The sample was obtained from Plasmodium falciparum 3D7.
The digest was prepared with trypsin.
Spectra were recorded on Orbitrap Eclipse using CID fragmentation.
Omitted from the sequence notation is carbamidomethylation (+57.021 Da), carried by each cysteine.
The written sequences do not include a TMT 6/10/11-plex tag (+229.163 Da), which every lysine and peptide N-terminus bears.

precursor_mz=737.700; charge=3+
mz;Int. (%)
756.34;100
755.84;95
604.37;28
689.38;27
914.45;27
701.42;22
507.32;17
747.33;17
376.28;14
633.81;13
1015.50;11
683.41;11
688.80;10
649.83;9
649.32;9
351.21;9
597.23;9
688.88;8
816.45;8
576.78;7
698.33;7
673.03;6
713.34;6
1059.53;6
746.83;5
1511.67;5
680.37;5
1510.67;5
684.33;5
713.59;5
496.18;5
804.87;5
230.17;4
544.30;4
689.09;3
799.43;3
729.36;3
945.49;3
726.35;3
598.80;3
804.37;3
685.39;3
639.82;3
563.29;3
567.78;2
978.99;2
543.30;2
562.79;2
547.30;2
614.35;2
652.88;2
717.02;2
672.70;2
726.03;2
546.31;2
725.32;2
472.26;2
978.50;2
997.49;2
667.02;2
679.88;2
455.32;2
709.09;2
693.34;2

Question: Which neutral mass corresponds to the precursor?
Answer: Multiplying (m/z − 1.00728) by 3 gives a neutral mass of 2210.078 Da.

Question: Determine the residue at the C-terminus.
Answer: That is lysine (K).

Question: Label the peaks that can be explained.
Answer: 376.28 y1 +K | 507.32 y2 +M | 604.37 y3 +P | 701.42 y4 +P | 351.21 y4^2+ | 816.45 y5 +D | 945.49 y6 +E | 1059.53 y7 +N | 598.80 y8^2+ +H | 649.32 y9^2+ +T | 685.39 b4 | 799.43 b5 +N | 914.45 b6 +D | 1015.50 b7 +T | 576.78 b8^2+ +H | 633.81 b9^2+ +N | 698.33 b10^2+ +E | 1510.67 b11 +D | 755.84 b11^2+ | 804.37 b12^2+ +P | 683.41 y4-H2O | 997.49 b7-H2O | 567.78 b8-H2O^2+ | 746.83 b11-H2O^2+ | 747.33 b11-NH3^2+ | 496.18 int(HNED) | 230.17 tag ion | 649.83 y9^2+ 13C | 756.34 b11^2+ 13C | 804.87 b12^2+ 13C | 1511.67 b11 13C

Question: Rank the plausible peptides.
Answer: NNNLNDTHNEDPPMK, very high

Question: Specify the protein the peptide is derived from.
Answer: Rhoptry protein (PF3D7_1229300, Q8I5C6), residues 629 to 643.

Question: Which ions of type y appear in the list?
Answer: y1, y2, y3, y4, y5, y6, y7, y8 and y9.

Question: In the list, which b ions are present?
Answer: b4, b5, b6, b7, b8, b9, b10, b11 and b12.